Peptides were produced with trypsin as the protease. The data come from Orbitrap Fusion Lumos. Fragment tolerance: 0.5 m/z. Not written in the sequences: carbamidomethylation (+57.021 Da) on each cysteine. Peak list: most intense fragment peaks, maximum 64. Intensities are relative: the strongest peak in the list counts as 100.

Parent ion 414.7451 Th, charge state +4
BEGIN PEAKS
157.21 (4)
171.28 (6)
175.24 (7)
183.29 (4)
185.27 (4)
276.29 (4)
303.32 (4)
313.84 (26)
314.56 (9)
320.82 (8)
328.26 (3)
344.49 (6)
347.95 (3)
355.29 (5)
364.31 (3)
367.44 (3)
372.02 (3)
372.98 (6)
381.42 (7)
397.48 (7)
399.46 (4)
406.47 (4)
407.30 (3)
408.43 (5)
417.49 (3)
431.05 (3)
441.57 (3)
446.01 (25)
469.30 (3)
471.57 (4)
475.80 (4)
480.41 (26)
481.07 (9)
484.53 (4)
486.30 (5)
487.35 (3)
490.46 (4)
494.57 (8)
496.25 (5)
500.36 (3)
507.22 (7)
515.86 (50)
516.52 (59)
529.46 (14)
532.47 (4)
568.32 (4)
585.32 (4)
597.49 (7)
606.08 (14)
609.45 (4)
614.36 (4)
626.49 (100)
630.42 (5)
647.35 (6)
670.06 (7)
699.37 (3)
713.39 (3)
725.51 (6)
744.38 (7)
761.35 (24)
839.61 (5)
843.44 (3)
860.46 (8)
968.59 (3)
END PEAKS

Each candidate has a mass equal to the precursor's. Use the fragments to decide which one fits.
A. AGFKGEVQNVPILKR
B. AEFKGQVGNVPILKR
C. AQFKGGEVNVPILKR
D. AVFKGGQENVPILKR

The answer is D. Matched b and y ion counts: 12 for A, 12 for B, 11 for C and 17 for D.

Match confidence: confident, 99%
Explained peaks:
* 171.28 = b2
* 175.24 = y1
* 303.32 = y2
* 313.84 = y5(2+)
* 515.86 = b10(2+)
* 529.46 = y4
* 606.08 = y11(2+)
* 626.49 = y5
* 670.06 = y12(2+)
* 725.51 = y6
* 839.61 = y7
* 968.59 = y8